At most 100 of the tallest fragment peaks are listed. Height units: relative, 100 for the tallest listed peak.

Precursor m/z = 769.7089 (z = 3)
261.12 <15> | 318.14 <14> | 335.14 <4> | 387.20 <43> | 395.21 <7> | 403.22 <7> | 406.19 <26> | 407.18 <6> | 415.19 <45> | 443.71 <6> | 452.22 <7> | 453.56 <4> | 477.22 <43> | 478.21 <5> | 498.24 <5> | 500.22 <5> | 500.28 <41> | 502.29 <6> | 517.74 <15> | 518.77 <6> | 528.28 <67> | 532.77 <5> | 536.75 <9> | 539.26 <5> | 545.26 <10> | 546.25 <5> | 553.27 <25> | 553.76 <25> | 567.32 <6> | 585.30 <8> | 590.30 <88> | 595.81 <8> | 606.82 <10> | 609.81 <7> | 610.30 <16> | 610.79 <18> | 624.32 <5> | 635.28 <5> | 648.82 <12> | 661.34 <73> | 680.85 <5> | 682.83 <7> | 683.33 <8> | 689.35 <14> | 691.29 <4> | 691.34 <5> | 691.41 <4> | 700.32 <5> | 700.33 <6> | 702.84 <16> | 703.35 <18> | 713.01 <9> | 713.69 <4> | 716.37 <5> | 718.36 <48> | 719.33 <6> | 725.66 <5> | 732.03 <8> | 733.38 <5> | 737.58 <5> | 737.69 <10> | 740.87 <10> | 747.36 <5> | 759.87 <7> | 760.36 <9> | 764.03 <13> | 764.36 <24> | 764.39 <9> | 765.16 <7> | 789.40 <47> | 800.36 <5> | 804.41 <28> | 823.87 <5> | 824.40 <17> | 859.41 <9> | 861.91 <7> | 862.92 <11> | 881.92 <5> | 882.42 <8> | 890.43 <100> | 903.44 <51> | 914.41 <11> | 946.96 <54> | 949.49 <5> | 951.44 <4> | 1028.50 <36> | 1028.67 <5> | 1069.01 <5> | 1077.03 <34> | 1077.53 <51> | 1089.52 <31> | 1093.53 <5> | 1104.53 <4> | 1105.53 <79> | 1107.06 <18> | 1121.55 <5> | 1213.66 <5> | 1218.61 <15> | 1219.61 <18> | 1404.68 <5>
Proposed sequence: NNWIFIDE[Carbamidomethyl]EQAFGVRGQAR - 35%
Measured neutral mass: 2306.105 Da
Labelled peaks:
mz,ion
609.81,y11^2+
702.84,y12^2+
703.35,y12^2+ isotope
760.36,y13^2+
764.03,prec-NH3^3+
764.36,prec-NH3^3+ isotope
881.92,y15-NH3^2+
882.42,y15-NH3^2+ isotope
890.43,y15^2+
903.44,b7
946.96,y16^2+
1218.61,y11
1219.61,y11 isotope
1404.68,y12

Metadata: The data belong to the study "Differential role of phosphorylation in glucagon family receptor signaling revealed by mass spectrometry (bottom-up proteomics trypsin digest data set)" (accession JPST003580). Species of origin: Homo sapiens. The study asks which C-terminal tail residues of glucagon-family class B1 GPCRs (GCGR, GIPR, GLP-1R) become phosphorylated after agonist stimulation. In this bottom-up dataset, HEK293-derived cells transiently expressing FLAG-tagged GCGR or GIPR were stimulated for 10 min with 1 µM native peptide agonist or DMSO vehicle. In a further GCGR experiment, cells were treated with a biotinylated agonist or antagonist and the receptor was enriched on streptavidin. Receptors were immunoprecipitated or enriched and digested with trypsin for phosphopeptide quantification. The sample: strain: FreeStyle 293-F; material: cells; treatment: vehicle (DMSO); time: 10 min. Protein cleavage by trypsin.